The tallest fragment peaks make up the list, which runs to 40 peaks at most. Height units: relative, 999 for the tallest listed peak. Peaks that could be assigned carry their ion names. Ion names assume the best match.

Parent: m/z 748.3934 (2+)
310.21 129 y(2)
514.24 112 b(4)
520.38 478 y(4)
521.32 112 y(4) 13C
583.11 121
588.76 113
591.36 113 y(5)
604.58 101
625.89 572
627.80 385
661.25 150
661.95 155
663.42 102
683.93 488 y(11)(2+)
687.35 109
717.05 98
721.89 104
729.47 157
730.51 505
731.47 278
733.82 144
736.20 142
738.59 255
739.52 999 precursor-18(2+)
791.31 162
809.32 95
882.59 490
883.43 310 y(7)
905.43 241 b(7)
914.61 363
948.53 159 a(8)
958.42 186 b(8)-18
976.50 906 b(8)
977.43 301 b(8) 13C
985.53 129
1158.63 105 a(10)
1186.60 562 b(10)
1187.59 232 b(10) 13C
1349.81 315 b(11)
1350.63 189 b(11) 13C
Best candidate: ERVEVEYAPLYK
Estimated confidence: secure
Mods: none | Theoretical neutral mass: 1494.7718 Da | Share of listed intensity explained: 56% | Backbone bonds with an ion: 7 of 11 | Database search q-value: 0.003 | Order not fixed by the main ion series: R2-E4, E6-Y7, P9-L10

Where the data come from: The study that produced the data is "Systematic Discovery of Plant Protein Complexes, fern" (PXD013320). The sample derives from Ceratopteris richardii. Recorded for this sample: run type: fraction series; material: frond extract; extract: native extract, size exclusion chromatography. Enzymatic digestion was performed using trypsin. Spectra were acquired on Orbitrap Fusion. Fragment tolerance: 0.5 m/z.